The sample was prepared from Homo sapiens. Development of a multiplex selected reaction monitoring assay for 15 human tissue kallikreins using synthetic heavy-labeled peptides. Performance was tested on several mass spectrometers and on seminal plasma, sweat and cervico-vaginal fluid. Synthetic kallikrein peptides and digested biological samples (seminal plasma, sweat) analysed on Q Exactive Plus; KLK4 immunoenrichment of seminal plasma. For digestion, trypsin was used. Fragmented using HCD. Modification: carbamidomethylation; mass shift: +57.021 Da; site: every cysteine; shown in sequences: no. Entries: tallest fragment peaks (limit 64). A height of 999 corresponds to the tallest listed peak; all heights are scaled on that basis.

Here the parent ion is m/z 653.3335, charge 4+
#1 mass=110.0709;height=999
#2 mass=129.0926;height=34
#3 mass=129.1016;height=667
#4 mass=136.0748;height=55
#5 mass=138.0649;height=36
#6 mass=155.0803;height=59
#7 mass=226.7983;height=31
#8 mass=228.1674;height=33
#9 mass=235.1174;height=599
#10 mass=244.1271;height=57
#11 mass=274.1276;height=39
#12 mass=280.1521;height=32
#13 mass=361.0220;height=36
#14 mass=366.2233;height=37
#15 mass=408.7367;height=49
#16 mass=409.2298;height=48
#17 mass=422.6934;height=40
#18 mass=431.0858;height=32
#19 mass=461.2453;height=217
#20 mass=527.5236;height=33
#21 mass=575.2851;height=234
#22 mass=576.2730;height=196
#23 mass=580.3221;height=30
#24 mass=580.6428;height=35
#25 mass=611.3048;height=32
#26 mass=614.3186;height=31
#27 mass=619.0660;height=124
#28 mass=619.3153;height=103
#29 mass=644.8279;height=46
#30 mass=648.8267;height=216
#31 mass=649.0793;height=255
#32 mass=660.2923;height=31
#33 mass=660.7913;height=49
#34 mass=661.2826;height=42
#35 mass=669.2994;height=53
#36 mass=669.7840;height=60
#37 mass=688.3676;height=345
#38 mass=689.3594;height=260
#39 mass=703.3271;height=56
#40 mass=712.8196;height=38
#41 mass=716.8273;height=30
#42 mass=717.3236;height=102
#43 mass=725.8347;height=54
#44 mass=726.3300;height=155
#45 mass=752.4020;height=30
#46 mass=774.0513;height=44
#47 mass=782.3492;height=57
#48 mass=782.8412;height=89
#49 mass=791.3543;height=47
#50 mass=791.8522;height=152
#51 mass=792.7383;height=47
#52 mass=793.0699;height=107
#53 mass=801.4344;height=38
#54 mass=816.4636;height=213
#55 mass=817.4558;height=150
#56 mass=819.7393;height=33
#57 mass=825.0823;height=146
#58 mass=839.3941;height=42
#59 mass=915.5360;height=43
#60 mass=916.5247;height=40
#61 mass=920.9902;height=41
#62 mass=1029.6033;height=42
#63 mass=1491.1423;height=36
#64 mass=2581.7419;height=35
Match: HPGYSTQTHVNDLMLVKLN(deam)SQAR, probability 95%
Mods: deamidation on N19
Formula: C112H180N34O36S
Theoretical neutral mass: 2609.3020 Da
Matched intensity: 61%
Cleavages seen: 12 of 22
Source protein: Kallikrein-7 (KLK7, P49862)
Location: 101-123
Protein's organism: Homo sapiens
Residues whose order the peaks leave open: G3-T8, V10-D12, S20-R23
Annotation:
- H immonium, 110.0709
- Y immonium, 136.0748
- internal PG, 155.0803
- b2+, 235.1174
- b3-H2O+, 274.1276
- y7++, 409.2298
- y4+, 461.2453
- y5+, 576.2730
- y15+++, 580.3221
- y22++++, 619.0660
- y22++++ M+1, 619.3153
- precursor-H2O++++, 648.8267
- precursor-NH3++++, 649.0793
- b12-H2O++, 660.2923
- b12-NH3++, 660.7913
- b12++, 669.2994
- y6+, 689.3594
- b13-H2O++, 716.8273
- b13-NH3++, 717.3236
- b13++, 725.8347
- b14-H2O++, 782.3492
- b14-NH3++, 782.8412
- b14++, 791.3543
- y21+++, 792.7383
- y21+++ M+1, 793.0699
- y14++, 801.4344
- y7+, 817.4558
- y22+++, 825.0823
- b15-NH3++, 839.3941
- y8+, 916.5247
- y9+, 1029.6033